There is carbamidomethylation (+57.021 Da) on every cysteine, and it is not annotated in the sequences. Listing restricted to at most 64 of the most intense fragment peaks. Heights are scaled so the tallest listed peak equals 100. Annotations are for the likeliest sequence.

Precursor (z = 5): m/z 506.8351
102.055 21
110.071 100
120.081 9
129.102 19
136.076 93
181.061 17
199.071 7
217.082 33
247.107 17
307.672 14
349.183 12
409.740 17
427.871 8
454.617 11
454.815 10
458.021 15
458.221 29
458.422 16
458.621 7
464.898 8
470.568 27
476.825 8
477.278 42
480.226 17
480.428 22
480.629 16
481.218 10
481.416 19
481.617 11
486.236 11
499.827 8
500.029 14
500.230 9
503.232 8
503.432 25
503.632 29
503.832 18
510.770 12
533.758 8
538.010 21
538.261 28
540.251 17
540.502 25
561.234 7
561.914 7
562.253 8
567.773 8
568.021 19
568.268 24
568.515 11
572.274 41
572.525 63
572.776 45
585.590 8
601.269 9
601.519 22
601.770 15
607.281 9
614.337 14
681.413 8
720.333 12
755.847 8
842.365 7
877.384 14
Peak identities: H immonium at 110.071; Y immonium at 136.076; y4 at 477.278; a2 at 217.082; parent-NH3^5 isotope at 503.632; y18^5 isotope at 458.221; y11^3 at 470.568; parent-NH3^5 at 503.432; E immonium at 102.055; y1-H2O at 129.102; parent-NH3^5 2nd isotope at 503.832; y18^5 2nd isotope at 458.422; y18^5 at 458.021; y5 at 614.337; b14^2 at 877.384; y5^2 at 307.672; F immonium at 120.081; parent-H2O^5 at 503.232; b9^2 at 561.234; y18^5 3rd isotope at 458.621
Peptide matches: {"DEHGRAYYEFREEAYHSRSK": "60%"}

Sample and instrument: The sample material stems from Homo sapiens. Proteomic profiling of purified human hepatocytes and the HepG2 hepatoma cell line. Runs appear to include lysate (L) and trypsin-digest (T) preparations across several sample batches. Sample details: method: Q Exactive, LC-MS/MS. Proteins were digested with trypsin. The fragmentation method was HCD.